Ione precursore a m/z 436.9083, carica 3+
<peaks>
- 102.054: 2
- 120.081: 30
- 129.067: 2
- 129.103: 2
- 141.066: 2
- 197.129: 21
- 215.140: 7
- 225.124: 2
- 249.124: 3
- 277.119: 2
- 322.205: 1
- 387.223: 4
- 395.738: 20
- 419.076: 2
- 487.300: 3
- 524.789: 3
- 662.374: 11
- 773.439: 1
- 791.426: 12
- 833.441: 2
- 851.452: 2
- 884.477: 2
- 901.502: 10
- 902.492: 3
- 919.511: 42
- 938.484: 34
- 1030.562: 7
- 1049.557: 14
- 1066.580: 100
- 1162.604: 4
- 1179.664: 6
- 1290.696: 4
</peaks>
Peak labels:
487.300,y4
322.205,y5++ +R
395.738,y6++ +F
919.511,y7 +E
1066.580,y8 +F
1179.664,y9 +L
1162.604,b9
129.103,y1-H2O
773.439,y6-NH3
387.223,y6-NH3++
901.502,y7-H2O
902.492,y7-NH3
1049.557,y8-NH3
524.789,y8-H2O++
225.124,b2-H2O
102.054,a1
215.140,a2
249.124,int(FE-CO)
277.119,int(FE)
120.081,immonium F
Likeliest peptide: ELFEFRPRSK (99%)
Molecular formula: C60H93N17O16 | Intensity explained: 72% | Bond coverage: 7 of 9 | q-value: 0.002 | Protein: Insulin receptor substrate 2 (IRS2, Q9Y4H2) | Measured neutral mass: 1307.703 Da | Order not fixed by the main ion series: P7-S9

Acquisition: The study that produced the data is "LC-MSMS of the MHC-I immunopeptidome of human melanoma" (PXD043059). The sample was prepared from Homo sapiens. Sample conditions: extract: MHC class I immunoprecipitated peptides. Peptides analyzed as is, no protease digest. What were the spectra measured on? orbitrap.